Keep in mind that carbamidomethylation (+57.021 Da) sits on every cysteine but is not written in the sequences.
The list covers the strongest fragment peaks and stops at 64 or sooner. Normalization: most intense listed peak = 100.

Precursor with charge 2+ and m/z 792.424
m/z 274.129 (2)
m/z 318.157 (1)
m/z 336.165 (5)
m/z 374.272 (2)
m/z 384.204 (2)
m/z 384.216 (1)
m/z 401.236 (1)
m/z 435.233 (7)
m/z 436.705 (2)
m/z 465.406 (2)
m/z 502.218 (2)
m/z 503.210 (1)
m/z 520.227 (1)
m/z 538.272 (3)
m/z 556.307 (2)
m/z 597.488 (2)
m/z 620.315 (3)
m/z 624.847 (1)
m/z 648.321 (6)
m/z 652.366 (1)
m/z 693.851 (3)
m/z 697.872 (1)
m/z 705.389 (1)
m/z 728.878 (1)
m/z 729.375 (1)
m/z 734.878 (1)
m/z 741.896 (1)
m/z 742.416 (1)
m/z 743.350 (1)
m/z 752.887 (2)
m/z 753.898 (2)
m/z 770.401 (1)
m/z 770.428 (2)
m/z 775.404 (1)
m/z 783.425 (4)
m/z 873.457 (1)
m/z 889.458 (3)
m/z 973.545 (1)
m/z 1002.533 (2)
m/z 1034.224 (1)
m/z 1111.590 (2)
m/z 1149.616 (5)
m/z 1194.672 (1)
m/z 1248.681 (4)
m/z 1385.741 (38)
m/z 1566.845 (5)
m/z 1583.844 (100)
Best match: TPHVFIIQKEN[Deamidated]EK
Confidence in the match: 80%
Runners-up: nothing close
Observed mass: 1582.833 Da
Assigned peaks: 318.157 b3-H2O+ | 336.165 b3+ | 384.204 HVF internal | 435.233 b4+ | 502.218 y4-H2O+ | 520.227 y4+ | 624.847 y10++ | 648.321 y5+ | 741.896 y12++ | 783.425 parent-H2O++ | 889.458 y7+ | 1002.533 y8+ | 1149.616 y9+ | 1248.681 y10+ | 1385.741 y11+ | 1583.844 parent+

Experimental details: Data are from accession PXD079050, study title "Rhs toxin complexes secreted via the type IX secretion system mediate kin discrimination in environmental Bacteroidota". Organism of origin: Chryseobacterium nematophagum. Sample details: material: culture supernatant (secreted proteins); genotype: wild type; time: overnight culture; extract: TCA precipitation. Digestion enzyme: trypsin. MS/MS acquired on timsTOF HT.